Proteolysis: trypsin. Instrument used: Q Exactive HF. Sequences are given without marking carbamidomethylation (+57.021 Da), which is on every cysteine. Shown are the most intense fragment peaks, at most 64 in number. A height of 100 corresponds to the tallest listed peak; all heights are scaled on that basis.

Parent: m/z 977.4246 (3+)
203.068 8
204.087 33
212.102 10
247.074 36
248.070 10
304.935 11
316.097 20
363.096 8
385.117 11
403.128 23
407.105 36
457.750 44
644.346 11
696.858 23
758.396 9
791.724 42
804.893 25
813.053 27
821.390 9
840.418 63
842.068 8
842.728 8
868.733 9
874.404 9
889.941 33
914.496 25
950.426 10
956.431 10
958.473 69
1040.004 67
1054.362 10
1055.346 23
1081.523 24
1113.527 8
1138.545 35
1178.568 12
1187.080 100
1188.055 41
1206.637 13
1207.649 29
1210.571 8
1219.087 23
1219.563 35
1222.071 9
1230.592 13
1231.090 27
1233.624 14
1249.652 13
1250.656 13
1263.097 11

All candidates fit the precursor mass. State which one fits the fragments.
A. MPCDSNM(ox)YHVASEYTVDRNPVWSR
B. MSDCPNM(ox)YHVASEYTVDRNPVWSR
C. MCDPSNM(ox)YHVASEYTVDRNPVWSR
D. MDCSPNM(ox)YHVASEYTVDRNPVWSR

Option: D; peptide: MDCSPNM(ox)YHVASEYTVDRNPVWSR.

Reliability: 0.99
Peak identities:
644.346 y5
758.396 y6
914.496 y7
457.750 y7^2+
696.858 y11^2+
804.893 y13^2+
840.418 y14^2+
889.941 y15^2+
958.473 y16^2+
1040.004 y17^2+
1113.527 y18^2+
1219.087 y20^2+
247.074 b2
407.105 b3
1081.523 y18-64^2+
1187.080 y20-64^2+
1210.571 y20-17^2+
212.102 int(PN)
248.070 int(CS)
363.096 int(DCS)